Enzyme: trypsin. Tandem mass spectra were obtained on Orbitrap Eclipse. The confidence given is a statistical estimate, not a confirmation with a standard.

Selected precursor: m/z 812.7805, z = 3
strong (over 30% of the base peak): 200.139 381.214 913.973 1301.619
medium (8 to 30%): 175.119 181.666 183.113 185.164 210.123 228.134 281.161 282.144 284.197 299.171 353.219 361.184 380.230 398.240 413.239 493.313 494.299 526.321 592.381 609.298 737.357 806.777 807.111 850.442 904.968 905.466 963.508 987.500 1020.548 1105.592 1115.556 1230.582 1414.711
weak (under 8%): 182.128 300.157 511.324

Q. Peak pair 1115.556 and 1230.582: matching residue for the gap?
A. The peaks are 115.026 apart, matching aspartate (D) with residue mass 115.027.

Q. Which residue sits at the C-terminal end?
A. R, arginine.

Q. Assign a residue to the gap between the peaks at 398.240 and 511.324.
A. Observed difference: 113.084. Matching residue: leucine or isoleucine (L/I). Residue mass: 113.084.

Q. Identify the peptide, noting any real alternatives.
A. QVAVLVPTTLLADQHLQTFGER
Confidence: 99%

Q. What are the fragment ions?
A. y(1) at 175.119, y(3) at 361.184, y(5) at 609.298, y(6) at 737.357, y(7) at 850.442, y(8) at 987.500, y(9) at 1115.556, y(10) at 1230.582, y(11) at 1301.619, y(12) at 1414.711, y(16)++ at 913.973, y(17)++ at 963.508, b(2) at 228.134, b(3) at 299.171, b(4) at 398.240, b(5) at 511.324, y(16)-H2O++ at 904.968, y(16)-NH3++ at 905.466, b(2)-H2O at 210.123, b(3)-H2O at 281.161, b(3)-NH3 at 282.144, b(4)-H2O at 380.230, b(4)-NH3 at 381.214, b(5)-H2O at 493.313, b(5)-NH3 at 494.299, b(6)-H2O at 592.381, a(2) at 200.139, precursor-H2O+++ at 806.777, precursor-NH3+++ at 807.111, int. AVL at 284.197, int. PTT at 300.157, int. PTTL at 413.239, int. PTTLL at 526.321

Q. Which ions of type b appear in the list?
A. b2, b3, b4 and b5.

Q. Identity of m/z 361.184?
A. The identity of the m/z 361.184 peak is y(3): the last 3 residues (GER), charge 1+.